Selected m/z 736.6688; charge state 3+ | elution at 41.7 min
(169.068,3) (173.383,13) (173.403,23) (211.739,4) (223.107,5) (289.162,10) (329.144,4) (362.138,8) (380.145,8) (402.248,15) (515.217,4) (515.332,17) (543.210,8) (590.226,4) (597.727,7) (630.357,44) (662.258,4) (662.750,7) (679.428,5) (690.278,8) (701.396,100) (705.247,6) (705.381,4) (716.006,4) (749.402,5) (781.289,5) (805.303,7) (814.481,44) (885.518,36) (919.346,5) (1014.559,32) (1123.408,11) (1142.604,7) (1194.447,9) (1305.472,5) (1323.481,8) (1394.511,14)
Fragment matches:
* 289.162 = y2 +NR
* 402.248 = y3 +I
* 515.332 = y4 +L
* 630.357 = y5 +D
* 701.396 = y6 +A
* 814.481 = y7 +I
* 885.518 = y8 +A
* 1014.559 = y9 +E
* 1142.604 = y11 +GA
* 380.145 = b3 +YSE
* 543.210 = b4 +Y
* 690.278 = b5 +F
* 805.303 = b6 +D
* 919.346 = b8 +GG
* 1123.408 = b10 +M(ox)G
* 1194.447 = b11 +A
* 1323.481 = b12 +E
* 1394.511 = b13 +A
* 362.138 = b3-H2O
* 1305.472 = b12-H2O
* 223.107 = a2
* 515.217 = a4
* 329.144 = GAEA internal
Top candidate: YSEYFDGGM(ox)GAEAIADLINR
Confidence: 99%
Monoisotopic mass: 2206.9841 Da | Precursor error: +0.2 ppm | Intensity explained: 81% | Bond coverage: 15 of 19 | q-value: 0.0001 | Organism: Ferrimicrobium acidiphilum | Observed mass: 2206.985 Da | Order not shown by the fragments: Y1-E3, N19-R20

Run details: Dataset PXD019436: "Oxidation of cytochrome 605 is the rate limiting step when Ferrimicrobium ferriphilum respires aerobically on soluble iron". The biological material was derived from Ferrimicrobium acidiphilum DSM 19497. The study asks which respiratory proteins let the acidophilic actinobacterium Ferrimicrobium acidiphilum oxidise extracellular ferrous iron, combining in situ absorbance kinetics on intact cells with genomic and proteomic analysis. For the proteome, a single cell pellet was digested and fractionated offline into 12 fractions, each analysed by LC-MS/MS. Cleavage enzyme: trypsin. Instrument: Orbitrap Fusion; fragmentation: HCD.